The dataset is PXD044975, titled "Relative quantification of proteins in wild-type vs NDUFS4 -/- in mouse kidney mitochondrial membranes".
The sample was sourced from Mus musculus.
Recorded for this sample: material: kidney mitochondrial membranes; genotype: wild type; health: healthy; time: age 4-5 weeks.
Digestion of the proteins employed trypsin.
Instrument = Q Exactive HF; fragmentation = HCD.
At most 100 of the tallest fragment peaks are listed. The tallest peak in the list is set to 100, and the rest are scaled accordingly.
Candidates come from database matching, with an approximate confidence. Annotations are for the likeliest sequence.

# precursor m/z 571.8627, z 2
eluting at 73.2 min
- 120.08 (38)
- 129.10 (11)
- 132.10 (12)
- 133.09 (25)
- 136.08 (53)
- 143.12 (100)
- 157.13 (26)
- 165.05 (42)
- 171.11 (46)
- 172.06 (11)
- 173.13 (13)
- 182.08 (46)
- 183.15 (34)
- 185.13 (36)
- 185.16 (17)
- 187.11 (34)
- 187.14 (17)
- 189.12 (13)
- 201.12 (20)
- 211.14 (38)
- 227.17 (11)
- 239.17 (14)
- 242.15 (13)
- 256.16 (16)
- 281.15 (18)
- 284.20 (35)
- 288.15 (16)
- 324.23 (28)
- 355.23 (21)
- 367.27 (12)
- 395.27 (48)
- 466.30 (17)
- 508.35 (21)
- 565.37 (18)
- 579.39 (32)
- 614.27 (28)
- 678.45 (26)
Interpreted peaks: y1 +Y at 182.08, y2 +V at 281.15, b2 +AV at 171.11, b3 +L at 284.20, b4 +A at 355.23, b6 +PL at 565.37, b7 +I at 678.45, a2 at 143.12, int. PLI at 324.23, int. LAPL at 395.27, int. PLIAL at 508.35, immonium Y at 136.08
Sequence: AVLAPLIALVY
Certainty: very strong, 99%
Next best: none found
Mods: none | Chemical formula: C57H95N11O13 | Calculated mass: 1141.7111 Da | Precursor error: -0.2 ppm | Explained intensity: 46% | Bond coverage: 7 of 10 | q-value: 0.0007 | Protein match: Thioredoxin-related transmembrane protein 2 (Tmx2, Q9D710) | Cleavage: one end was not made by the enzyme | Residues whose order the peaks leave open: A1-V2, P5-L6, A8-L9